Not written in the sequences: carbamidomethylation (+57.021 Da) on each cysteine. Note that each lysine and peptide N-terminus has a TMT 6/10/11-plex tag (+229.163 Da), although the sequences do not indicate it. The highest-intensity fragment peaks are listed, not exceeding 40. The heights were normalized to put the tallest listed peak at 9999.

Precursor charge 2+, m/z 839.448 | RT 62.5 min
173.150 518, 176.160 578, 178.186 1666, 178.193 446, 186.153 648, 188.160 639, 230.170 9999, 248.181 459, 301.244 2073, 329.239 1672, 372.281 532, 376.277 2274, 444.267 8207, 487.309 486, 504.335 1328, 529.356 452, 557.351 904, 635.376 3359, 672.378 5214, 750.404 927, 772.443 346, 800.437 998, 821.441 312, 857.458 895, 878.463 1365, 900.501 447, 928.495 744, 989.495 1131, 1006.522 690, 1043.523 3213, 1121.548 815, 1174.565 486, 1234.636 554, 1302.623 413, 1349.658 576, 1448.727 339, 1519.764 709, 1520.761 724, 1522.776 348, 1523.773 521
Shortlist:
1. VDIDQGADMQK (prob. 99%)
Matched intensity: 86%
Source protein: Integrin alpha-7 (ITGA7, Q13683)
Protein positions: 106-116
Observed mass: 1676.881 Da
What each peak is:
173.150 518 <none>, 176.160 578 <none>, 178.186 1666 <none>, 178.193 446 <none>, 186.153 648 <none>, 188.160 639 <none>, 230.170 9999 <intact tag>, 248.181 459 <none>, 301.244 2073 <a1>, 329.239 1672 <b1>, 372.281 532 <none>, 376.277 2274 <y1>, 444.267 8207 <b2>, 487.309 486 <y2-NH3>, 504.335 1328 <y2>, 529.356 452 <a3>, 557.351 904 <b3>, 635.376 3359 <y3>, 672.378 5214 <b4>, 750.404 927 <y4>, 772.443 346 <a5>, 800.437 998 <b5>, 821.441 312 <y5>, 857.458 895 <b6>, 878.463 1365 <y6>, 900.501 447 <a7>, 928.495 744 <b7>, 989.495 1131 <y7-NH3>, 1006.522 690 <y7>, 1043.523 3213 <b8>, 1121.548 815 <y8>, 1174.565 486 <b9>, 1234.636 554 <y9>, 1302.623 413 <b10>, 1349.658 576 <y10>, 1448.727 339 <none>, 1519.764 709 <none>, 1520.761 724 <none>, 1522.776 348 <none>, 1523.773 521 <none>

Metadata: This one is from Homo sapiens. Peptides were generated by digestion with trypsin. Spectra were recorded on Q Exactive using HCD fragmentation.